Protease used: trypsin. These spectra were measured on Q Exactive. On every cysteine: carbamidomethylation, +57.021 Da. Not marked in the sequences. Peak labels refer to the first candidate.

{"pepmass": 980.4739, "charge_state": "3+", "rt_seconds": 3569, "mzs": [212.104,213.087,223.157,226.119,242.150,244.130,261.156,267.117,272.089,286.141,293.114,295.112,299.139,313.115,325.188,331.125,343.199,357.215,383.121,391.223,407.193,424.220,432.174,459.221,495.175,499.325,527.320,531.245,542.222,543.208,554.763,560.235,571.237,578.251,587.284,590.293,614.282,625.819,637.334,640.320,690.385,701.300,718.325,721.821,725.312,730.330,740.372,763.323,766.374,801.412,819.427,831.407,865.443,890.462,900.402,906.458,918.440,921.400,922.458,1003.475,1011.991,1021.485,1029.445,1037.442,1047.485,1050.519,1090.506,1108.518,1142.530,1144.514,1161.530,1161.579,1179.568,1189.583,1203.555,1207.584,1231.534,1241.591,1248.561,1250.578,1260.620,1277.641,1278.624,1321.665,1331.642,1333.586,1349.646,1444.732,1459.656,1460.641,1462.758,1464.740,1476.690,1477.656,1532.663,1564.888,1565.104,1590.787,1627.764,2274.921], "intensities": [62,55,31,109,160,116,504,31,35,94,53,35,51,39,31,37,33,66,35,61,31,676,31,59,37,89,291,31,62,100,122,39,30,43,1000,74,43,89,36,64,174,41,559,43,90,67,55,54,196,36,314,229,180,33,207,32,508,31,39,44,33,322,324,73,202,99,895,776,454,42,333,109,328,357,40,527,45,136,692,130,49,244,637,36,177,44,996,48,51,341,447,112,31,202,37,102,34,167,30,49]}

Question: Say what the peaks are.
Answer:
242.150: internal LQ
244.130: y(2)-NH3+
261.156: y(2)+
267.117: internal MY-CO
286.141: internal IDG
293.114: internal YE
295.112: internal MY
313.115: internal SNE-H2O
325.188: internal LQT-H2O
331.125: internal SNE
343.199: internal LQT
357.215: b(3)+
407.193: y(3)-NH3+
424.220: y(3)+
432.174: internal TSNE
495.175: internal YESD
499.325: a(5)+
527.320: b(5)+
554.763: b(10)++
587.284: y(4)+
690.385: b(6)+
701.300: y(5)-NH3+
718.325: y(5)+
730.330: y(12)-H2O++
801.412: b(7)-H2O+
819.427: b(7)+
831.407: y(6)+
906.458: b(8)+
918.440: y(7)+
1003.475: b(9)-H2O+
1021.485: b(9)+
1047.485: y(8)+
1090.506: b(10)-H2O+
1108.518: b(10)+
1161.530: y(9)+
1189.583: b(11)-H2O+
1207.584: b(11)+
1231.534: y(10)-NH3+
1248.561: y(10)+
1260.620: b(12)-H2O+
1278.624: b(12)+
1331.642: b(13)-H2O+
1444.732: b(14)-H2O+
1459.656: y(12)-H2O+
1460.641: y(12)-NH3+
1462.758: b(14)+
1477.656: y(12)+

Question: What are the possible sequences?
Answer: KIDGLYESDSVAALQTSNESLMYYNK
Assignment confidence: 0.99
Other candidates: none

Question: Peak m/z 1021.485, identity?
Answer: m/z 1021.485: b(9)+, the first 9 residues (KIDGLYESD), charge 1+.

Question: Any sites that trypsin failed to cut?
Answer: 1, after K1.

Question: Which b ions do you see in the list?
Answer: b3, b5, b6, b7, b8, b9, b10, b11, b12 and b14.

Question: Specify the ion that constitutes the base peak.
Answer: For m/z 587.284, the assignment is y(4)+: the last 4 residues (YYNK), charge 1+.